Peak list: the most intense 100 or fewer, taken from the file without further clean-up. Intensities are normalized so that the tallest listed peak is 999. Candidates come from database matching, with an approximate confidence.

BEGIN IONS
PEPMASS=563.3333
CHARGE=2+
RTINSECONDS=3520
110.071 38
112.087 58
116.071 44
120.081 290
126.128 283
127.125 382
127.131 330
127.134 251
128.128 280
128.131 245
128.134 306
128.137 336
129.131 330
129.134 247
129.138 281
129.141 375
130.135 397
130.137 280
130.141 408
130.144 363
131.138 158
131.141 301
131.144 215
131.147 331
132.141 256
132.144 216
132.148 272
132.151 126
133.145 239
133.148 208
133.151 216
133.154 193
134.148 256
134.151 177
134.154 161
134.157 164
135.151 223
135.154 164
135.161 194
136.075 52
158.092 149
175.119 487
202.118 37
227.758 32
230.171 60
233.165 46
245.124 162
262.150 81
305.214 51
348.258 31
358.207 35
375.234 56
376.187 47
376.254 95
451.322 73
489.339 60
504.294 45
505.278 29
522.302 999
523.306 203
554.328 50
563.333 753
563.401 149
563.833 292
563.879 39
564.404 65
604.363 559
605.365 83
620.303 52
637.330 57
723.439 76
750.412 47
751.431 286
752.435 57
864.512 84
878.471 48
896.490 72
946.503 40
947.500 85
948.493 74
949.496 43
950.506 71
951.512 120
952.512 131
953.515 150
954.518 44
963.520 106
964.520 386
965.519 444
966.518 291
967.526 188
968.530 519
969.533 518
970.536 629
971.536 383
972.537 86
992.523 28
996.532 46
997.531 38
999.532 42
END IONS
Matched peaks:
175.119 y1
262.150 y2
375.234 y3
522.302 y4
637.330 y5
750.412 y6
376.254 b1
489.339 b2
604.363 b3
751.431 b4
864.512 b5
158.092 y1-NH3
245.124 y2-NH3
358.207 y3-NH3
504.294 y4-H2O
505.278 y4-NH3
620.303 y5-NH3
348.258 a1
723.439 a4
554.328 p-H2O++
563.333 p++
376.187 int(LDF)
112.087 R-NH3 immonium
120.081 F immonium
305.214 intact tag
126.128 reporter ion
127.125 reporter ion
127.131 reporter ion
127.134 reporter ion
128.128 reporter ion
128.131 reporter ion
128.134 reporter ion
128.137 reporter ion
129.131 reporter ion
129.134 reporter ion
129.138 reporter ion
129.141 reporter ion
130.135 reporter ion
130.137 reporter ion
130.141 reporter ion
130.144 reporter ion
131.138 reporter ion
131.141 reporter ion
131.144 reporter ion
131.147 reporter ion
132.141 reporter ion
132.144 reporter ion
132.148 reporter ion
132.151 reporter ion
133.145 reporter ion
133.148 reporter ion
133.151 reporter ion
133.154 reporter ion
134.148 reporter ion
134.151 reporter ion
134.154 reporter ion
134.157 reporter ion
135.151 reporter ion
135.154 reporter ion
135.161 reporter ion
523.306 y4 M+1
563.833 p++ M+1
605.365 b3 M+1
752.435 b4 M+1
Possible sequences:
  [+304.2071]-ALDFLSR (confidence 0.99)
PTMs: a TMTpro tag on the N-terminus
Precursor error: +0.5 ppm
Explained intensity: 73%
Bonds covered: 6 of 6
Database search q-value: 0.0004
From protein: Breast cancer type 2 susceptibility protein (BRCA2, P51587)
Location: 3270-3276
Observed mass: 1124.652 Da
Residues whose order the peaks leave open: none

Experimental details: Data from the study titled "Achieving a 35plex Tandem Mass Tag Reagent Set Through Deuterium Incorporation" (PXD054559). Taxonomy: Homo sapiens. Experimental condition: material: cells. Proteolysis was carried out with trypsin. Precursor fragmentation: HCD.